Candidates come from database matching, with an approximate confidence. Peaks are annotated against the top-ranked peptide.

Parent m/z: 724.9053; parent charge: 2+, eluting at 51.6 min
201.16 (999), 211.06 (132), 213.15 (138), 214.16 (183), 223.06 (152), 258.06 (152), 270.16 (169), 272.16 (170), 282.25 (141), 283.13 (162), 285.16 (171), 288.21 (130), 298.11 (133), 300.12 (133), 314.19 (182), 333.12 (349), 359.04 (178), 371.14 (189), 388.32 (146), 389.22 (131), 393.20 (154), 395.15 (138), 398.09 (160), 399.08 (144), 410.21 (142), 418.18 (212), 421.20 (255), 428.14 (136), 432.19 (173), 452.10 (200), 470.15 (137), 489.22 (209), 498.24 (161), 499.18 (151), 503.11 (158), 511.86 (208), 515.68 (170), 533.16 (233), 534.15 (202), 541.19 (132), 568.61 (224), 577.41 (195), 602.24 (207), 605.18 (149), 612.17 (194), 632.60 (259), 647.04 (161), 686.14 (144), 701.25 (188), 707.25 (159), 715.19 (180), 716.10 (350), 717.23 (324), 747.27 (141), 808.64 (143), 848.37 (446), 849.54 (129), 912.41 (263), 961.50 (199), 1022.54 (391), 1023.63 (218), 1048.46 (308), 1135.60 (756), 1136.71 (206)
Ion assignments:
| m/z | ion |
|---|---|
| 333.12 | y(2)+ +WK |
| 432.19 | y(3)+ +V |
| 533.16 | y(4)+ +T |
| 747.27 | y(6)+ +DV |
| 848.37 | y(7)+ +T |
| 961.50 | y(8)+ +I |
| 1048.46 | y(9)+ +S |
| 1135.60 | y(10)+ +S |
| 201.16 | b(2)+ +TV |
| 314.19 | b(3)+ +I |
| 470.15 | b(5)-H2O+ |
| 716.10 | prec-H2O++ |
| 849.54 | y(7)+ M+1 |
| 1136.71 | y(10)+ M+1 |
Candidate peptides:
1. TVISSITDVTVWK, confident
Modified residues: none
Calculated monoisotopic mass: 1447.7922 Da
Precursor mass error: +2.6 ppm
Share of listed intensity explained: 34%
From protein: HTH DNA-binding protein (zpcW, S5DQ32)
Residues: 73-85

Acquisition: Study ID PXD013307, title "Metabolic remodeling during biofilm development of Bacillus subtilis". Taxon: Bacillus subtilis subsp. subtilis NCIB 3610 = ATCC 6051 = DSM 10. Sample conditions: strain: NCIB 3610; material: pellicle biofilm cells; time: 28 h. Protease: trypsin. Ion dissociation was performed by HCD. The fragment scans are low resolution (about ±0.5 m/z).